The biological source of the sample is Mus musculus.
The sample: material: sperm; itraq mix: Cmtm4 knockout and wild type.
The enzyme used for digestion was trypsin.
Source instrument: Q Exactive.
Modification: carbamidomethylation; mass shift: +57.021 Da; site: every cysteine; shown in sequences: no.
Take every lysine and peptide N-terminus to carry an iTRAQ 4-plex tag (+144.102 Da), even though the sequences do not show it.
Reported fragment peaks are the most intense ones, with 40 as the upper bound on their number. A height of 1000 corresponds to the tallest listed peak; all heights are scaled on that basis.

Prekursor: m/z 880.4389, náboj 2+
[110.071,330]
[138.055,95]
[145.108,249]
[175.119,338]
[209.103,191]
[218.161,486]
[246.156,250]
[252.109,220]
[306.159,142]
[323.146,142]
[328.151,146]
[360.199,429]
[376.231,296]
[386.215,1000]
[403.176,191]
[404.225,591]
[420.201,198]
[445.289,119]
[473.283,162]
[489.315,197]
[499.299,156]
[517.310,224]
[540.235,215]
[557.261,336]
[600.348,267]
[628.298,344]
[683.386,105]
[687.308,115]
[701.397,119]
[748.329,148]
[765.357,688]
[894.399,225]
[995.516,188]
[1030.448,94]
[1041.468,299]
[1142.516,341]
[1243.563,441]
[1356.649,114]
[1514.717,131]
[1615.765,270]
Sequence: TGTITTFEHAHNMR, confident
Elemental formula: C72[13C]3H118N23[15N]O23S; Mass error: +2.2 ppm; Share of listed intensity explained: 86%; Backbone bonds with an ion: 12 of 13; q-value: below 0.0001; Order taken from the database: G2-T3
Fragment ions: 175.12 y1, 306.16 y2, 420.20 y3, 557.26 y4, 628.30 y5, 765.36 y6, 894.40 y7, 1041.47 y8, 1142.52 y9, 1243.56 y10, 1356.65 y11, 1514.72 y13, 246.16 b1, 404.23 b3, 517.31 b4, 995.52 b8, 403.18 y3-NH3, 540.24 y4-NH3, 748.33 y6-NH3, 386.22 b3-H2O, 499.30 b4-H2O, 600.35 b5-H2O, 701.40 b6-H2O, 218.16 a1, 376.23 a3, 489.32 a4, 209.10 int(HA), 252.11 int(HN), 323.15 int(AHN), 110.07 imm(H), 145.11 intact tag